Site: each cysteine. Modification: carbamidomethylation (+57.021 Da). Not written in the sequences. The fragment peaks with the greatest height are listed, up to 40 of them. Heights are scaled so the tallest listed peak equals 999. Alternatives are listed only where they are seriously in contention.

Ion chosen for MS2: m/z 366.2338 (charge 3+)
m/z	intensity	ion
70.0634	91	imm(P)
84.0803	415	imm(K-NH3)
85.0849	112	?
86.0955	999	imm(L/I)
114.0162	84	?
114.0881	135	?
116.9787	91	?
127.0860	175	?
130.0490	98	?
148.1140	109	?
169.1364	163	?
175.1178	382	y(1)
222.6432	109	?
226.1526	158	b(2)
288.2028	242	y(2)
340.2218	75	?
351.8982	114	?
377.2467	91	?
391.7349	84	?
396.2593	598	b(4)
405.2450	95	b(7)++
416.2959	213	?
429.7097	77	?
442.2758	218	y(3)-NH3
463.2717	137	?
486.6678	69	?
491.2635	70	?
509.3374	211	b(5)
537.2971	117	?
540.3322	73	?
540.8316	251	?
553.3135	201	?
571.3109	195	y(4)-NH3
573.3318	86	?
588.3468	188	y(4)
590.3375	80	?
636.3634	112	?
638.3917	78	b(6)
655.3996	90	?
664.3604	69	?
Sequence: KPGLLEK(carb)LR (prob. 90%)
Precursor error: +2.9 ppm | Explained intensity: 56% | Source protein: Dehydrin ERD10 (L484_011671, W9RF95) | Precursor neutral mass: 1095.680 Da

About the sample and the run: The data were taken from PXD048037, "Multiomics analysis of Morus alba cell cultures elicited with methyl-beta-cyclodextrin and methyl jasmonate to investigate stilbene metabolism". Species sampled: Morus alba. Digestion protease: trypsin. Instrument = 6550 iFunnel Q-TOF LC/MS; fragmentation = CID.